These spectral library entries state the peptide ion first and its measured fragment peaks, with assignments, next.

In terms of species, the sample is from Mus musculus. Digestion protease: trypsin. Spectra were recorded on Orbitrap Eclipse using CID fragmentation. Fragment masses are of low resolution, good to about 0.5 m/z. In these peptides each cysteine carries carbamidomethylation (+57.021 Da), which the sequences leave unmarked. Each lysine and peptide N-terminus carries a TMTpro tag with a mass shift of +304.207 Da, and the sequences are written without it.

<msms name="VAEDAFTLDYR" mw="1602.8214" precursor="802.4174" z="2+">
<mass_to_charge>338.26 404.25 451.02 604.25 718.26 719.51 737.20 742.45 767.37 776.16 781.31 790.36 793.31 816.79 817.26 824.35 885.49 913.73 937.50 952.39 1000.40 1003.35 1038.52 1076.61 1105.47 1122.39 1123.20 1151.65 1168.35 1200.53 1201.52 1266.62 1267.54 1442.72 1443.69 1444.74 1445.76 1446.65 1447.69 1448.73</mass_to_charge>
<relInt>53 9 4 5 6 31 5 12 7 5 12 5 6 6 5 5 29 4 10 4 6 6 5 4 5 14 4 5 5 22 4 100 10 23 18 5 4 7 8 11</relInt>
<ion>"y2" "b1" "" "b3" "" "b4" "" "" "" "" "" "b5" "precursor-H2O++" "" "" "" "y7" "" "b6" "" "y8" "" "b7" "" "" "" "" "b8" "" "y10" "y10 isotope" "b9" "b9 isotope" "" "" "" "" "" "" ""</ion>
</msms>
Confidence: high, 99%

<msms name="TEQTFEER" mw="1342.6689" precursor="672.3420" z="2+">
<mass_to_charge>304.14 451.41 509.99 515.42 535.39 538.31 631.23 633.40 637.27 640.43 646.28 650.28 651.46 654.43 663.45 711.23 746.03 764.48 809.44 811.42 893.50 911.41 927.52 938.35 1039.24 1040.57 1089.42 1111.50 1114.49 1165.51 1169.60 1182.45 1183.51 1184.53 1185.39 1186.46 1187.54 1188.54 1189.55 1210.43</mass_to_charge>
<relInt>27 7 6 6 10 7 5 5 10 12 7 18 13 8 60 5 8 14 11 10 9 11 5 11 5 73 5 11 9 8 25 100 55 6 6 14 35 33 14 6</relInt>
<ion>"y2" "" "" "" "b2" "" "" "" "" "" "b3-NH3" "" "" "" "" "" "" "b4" "y6" "" "b5-H2O" "b5" "" "y7" "" "b6" "" "" "" "" "b7" "" "" "" "" "" "" "" "" ""</ion>
</msms>
Confidence: high, 99%